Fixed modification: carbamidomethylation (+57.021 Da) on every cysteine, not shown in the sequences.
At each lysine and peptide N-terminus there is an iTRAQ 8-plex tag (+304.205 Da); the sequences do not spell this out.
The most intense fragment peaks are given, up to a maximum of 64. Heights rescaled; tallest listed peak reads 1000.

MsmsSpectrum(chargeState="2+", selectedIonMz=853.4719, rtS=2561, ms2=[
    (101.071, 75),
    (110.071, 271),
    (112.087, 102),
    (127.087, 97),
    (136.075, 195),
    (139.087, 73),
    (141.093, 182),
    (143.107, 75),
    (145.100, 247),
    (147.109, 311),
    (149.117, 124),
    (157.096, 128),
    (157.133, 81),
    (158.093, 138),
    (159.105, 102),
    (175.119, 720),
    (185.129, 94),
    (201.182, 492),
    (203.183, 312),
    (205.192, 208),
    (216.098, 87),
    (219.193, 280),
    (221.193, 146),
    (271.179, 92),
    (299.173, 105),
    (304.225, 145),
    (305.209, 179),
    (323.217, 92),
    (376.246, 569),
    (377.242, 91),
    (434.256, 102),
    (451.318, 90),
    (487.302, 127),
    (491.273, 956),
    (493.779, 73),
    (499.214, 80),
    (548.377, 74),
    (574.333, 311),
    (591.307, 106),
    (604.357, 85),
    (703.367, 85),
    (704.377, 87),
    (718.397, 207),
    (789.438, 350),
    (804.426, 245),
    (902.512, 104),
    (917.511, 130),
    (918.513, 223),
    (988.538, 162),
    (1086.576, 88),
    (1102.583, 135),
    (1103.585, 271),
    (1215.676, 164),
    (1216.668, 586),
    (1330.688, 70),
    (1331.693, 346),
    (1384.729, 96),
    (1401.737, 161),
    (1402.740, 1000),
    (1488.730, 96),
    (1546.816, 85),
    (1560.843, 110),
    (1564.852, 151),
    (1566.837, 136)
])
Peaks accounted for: immonium R-NH3 = 112.087, y1-NH3 = 158.093, y1 = 175.119, internal SGA = 216.098, y2-NH3 = 271.179, internal LNA = 299.173, whole tag = 305.209, b1 = 376.246, y5 = 487.302, b2 = 491.273, y6 = 574.333, b3 = 604.357, y7 = 703.367, b4 = 718.397, b5 = 789.438, y8 = 804.426, b6 = 902.512, y9 = 917.511, y10 = 988.538, y11 = 1102.583, y12 = 1215.676, y13 = 1330.688, b12-NH3 = 1401.737
Candidates:
- ADLNAITESGAALR	near certain, 99%
Chemical formula: C65[13C]7H124N21[15N]O25; Theoretical neutral mass: 1704.9313 Da; Backbone bonds with an ion: 10 of 13; Observed mass: 1704.929 Da; Residues the ladder does not order: G10-L13

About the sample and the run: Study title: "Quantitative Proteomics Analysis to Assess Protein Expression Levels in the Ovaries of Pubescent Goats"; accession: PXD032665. Taxon: Capra hircus. Experimental condition: strain: Anhui white goat; material: ovary; itraq mix: prepubertal and pubertal ovaries. Proteins were subjected to digestion with trypsin. For these measurements the instrument was Q Exactive HF.